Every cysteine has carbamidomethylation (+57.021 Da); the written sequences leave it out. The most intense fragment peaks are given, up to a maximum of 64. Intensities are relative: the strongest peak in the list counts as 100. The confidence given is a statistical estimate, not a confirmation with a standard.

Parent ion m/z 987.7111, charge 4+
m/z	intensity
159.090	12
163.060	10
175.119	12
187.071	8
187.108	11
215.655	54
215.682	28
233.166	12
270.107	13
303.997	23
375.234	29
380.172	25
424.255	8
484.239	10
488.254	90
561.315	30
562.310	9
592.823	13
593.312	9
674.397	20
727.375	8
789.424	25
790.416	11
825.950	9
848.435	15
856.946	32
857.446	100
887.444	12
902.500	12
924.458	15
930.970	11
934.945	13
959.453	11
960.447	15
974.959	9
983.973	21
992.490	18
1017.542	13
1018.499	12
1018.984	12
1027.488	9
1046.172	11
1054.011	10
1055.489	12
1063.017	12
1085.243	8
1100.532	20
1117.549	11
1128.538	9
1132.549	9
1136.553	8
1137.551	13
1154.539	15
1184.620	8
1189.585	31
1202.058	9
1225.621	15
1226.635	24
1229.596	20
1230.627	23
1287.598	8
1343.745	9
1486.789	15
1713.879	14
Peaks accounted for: 175.119: y1 | 375.234: y3 | 561.315: y4 | 674.397: y5 | 789.424: y6 | 902.500: y7 | 1017.542: y8 | 1132.549: y9 | 1189.585: y10 | 887.444: b7 | 983.973: b17(2+) | 1027.488: b18(2+) | 1063.017: b19(2+) | 1136.553: b20(2+) | 1229.596: b22(2+) | 484.239: b8-NH3(2+) | 974.959: b17-H2O(2+) | 1018.499: b18-H2O(2+) | 1018.984: b18-NH3(2+) | 1054.011: b19-H2O(2+) | 159.090: imm(W)
Leading candidate: NLHTHHFPSPLTNNQEVSAFGEDGEGDDLDLWTVR
Estimated confidence: strong
Modifications: none
Chemical formula: C172H251N49O59
Theoretical neutral mass: 3946.8147 Da
Error: +0.2 ppm
Explained intensity: 29%
Bonds covered: 15 of 34
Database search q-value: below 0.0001
Source protein: Stromal cell-derived factor 2-like protein 1 (SDF2L1, Q3T083)
Protein positions: 114-148
Residues the ladder does not order: N1-F7, P8-V17, G21-E22, D23-E25, T33-V34

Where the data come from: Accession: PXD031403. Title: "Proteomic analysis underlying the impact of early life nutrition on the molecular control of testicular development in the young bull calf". Sample from Bos taurus. The sample: material: testes parenchyma. Proteolytic enzyme: trypsin. Note that the data were acquired on Q Exactive with HCD fragmentation.